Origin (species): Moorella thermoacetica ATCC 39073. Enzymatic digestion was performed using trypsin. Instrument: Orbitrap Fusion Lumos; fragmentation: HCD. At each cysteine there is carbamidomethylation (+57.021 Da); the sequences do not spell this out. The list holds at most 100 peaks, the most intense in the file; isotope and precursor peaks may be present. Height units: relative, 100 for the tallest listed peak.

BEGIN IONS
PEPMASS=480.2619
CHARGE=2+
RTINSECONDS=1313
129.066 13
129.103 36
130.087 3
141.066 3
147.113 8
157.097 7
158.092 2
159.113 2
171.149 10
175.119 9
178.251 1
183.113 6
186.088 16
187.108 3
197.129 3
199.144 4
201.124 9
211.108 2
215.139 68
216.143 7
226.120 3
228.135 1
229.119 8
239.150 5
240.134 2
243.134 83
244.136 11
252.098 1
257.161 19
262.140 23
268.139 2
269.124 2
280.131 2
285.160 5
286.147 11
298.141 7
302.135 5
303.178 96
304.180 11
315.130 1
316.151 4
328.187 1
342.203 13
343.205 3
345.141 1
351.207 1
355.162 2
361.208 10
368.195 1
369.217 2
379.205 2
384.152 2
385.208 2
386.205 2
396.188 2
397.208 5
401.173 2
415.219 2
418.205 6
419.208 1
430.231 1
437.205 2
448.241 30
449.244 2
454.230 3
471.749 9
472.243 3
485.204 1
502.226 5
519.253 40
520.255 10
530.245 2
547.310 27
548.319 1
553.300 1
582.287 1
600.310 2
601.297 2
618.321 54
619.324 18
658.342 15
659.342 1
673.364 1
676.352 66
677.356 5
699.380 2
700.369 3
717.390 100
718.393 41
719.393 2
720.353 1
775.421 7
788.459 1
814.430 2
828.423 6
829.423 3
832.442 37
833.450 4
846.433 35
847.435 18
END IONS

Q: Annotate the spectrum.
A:
* 158.09 = y1-17
* 171.15 = int(VV-28)
* 175.12 = y1
* 183.11 = int(VT-18)
* 199.14 = int(VV)
* 201.12 = int(VT)
* 211.11 = int(EV-18)
* 215.14 = a2
* 216.14 = a2 iso1
* 229.12 = int(EV)
* 243.13 = b2
* 244.14 = b2 iso1
* 298.14 = int(VTD-18)
* 303.18 = y2
* 304.18 = y2 iso1
* 316.15 = int(VTD)
* 328.19 = int(EVV)
* 342.20 = b3
* 343.21 = b3 iso1
* 345.14 = int(TDQ)
* 415.22 = int(VVTD)
* 418.21 = y3
* 419.21 = y3 iso1
* 471.75 = p-17^2+
* 502.23 = y4-17
* 519.25 = y4
* 520.26 = y4 iso1
* 600.31 = y5-18
* 601.30 = y5-17
* 618.32 = y5
* 619.32 = y5 iso1
* 699.38 = y6-18
* 700.37 = y6-17
* 717.39 = y6
* 718.39 = y6 iso1
* 719.39 = y6 iso2
* 828.42 = y7-18
* 829.42 = y7-18 iso1
* 846.43 = y7
* 847.44 = y7 iso1

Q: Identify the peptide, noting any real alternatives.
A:
* IEVVTDQR - 99%
Probable co-eluting peptide: GAGVEVSVDK, charge 2, m/z 480.75; its peaks: b2 129.07, y1 147.11, b3 186.09, y2 262.14, y3 361.21, y4 448.24, y5 547.31, y6 676.35, y7 775.42, y8 832.44